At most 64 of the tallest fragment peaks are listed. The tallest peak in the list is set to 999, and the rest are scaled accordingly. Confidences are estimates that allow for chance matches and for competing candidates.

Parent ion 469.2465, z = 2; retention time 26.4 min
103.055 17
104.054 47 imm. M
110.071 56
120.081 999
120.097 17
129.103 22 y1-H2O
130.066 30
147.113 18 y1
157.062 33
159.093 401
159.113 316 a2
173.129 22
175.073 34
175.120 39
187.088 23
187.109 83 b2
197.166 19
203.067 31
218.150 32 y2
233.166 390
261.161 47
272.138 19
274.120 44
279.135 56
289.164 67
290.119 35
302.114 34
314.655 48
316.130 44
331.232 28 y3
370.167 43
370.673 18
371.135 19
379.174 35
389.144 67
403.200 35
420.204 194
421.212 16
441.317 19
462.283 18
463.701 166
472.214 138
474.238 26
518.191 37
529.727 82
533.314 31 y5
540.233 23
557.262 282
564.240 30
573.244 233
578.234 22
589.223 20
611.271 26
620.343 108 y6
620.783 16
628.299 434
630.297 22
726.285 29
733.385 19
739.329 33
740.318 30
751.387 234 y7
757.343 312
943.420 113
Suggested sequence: SVMSAMLAK
Conf.: strong
PTMs: none; Elemental formula: C39H72N10O12S2; Calculated mass: 936.4773 Da; Error: +1.3 ppm; Intensity explained: 15%; Bond coverage: 6 of 8; Measured neutral mass: 936.478 Da; Termini: one end was not made by the enzyme

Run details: The study's record names Nitratidesulfovibrio vulgaris str. Hildenborough and Methanococcus maripaludis S2. The proteins were cleaved with trypsin. Setup: Orbitrap Exploris 480, HCD.